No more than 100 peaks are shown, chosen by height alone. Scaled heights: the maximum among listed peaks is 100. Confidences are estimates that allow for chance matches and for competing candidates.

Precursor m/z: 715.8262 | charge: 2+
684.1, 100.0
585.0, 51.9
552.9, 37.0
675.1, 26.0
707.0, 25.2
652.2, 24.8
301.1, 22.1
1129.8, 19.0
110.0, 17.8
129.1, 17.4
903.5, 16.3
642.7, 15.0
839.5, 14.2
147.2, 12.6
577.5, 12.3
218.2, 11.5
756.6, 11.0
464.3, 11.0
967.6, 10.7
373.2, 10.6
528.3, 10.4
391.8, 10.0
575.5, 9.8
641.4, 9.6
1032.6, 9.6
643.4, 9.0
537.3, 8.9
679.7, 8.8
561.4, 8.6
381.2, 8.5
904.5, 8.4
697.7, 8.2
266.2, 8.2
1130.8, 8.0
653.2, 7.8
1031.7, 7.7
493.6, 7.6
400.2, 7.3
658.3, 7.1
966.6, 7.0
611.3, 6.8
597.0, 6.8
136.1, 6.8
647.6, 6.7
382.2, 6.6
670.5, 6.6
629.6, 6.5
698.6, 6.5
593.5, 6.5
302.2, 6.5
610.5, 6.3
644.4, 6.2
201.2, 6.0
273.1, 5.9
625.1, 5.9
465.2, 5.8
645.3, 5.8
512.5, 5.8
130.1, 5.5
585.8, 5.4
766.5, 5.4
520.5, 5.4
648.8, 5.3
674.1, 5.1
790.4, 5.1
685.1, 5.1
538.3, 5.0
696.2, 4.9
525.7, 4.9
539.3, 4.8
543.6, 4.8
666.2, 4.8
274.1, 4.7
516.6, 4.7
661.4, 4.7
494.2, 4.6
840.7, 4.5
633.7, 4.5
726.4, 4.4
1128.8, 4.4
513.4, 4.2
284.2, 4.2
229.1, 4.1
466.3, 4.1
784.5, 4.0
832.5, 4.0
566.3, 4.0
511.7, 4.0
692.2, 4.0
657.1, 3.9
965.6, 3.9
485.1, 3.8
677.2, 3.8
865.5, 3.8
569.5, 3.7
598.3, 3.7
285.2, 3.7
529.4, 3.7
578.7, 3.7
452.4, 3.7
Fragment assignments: y1 +K at 147.2, y2 +A at 218.2, y3 +Y at 381.2, y5 +LM(ox) at 641.4, y6 +D at 756.6, y8 +KF at 1031.7, y9^2 +H at 585.0, b3 +M(ox)DH at 400.2, b6 +KFD at 790.4, y1-H2O at 129.1, y2-NH3 at 201.2, b5-NH3 at 658.3, b8-H2O at 1032.6, y4 or b4 at 528.3, y7 or b7 at 903.5, prec-H2O^2 at 707.0, immonium H at 110.0, immonium Y at 136.1
Best hit: M(ox)DHKFDLM(ox)YAK
Match confidence: very high, 98%
Could also be: none close
Modified residues: oxidation on M1 and oxidation on M8 | Elemental formula: C63H95N15O19S2 | Share of listed intensity explained: 26% | Taxon: Toxoplasma gondii | Order not shown by the fragments: M1-D2, K4-F5, L7-M8

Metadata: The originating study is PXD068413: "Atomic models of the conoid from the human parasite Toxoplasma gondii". Derived from Toxoplasma gondii. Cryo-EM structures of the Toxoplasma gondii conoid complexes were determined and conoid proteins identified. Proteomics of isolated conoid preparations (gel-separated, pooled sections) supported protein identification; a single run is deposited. The peptides result from digestion with trypsin. Tandem mass spectra were obtained on Orbitrap Eclipse. Expect fragment mass errors of up to 0.5 m/z.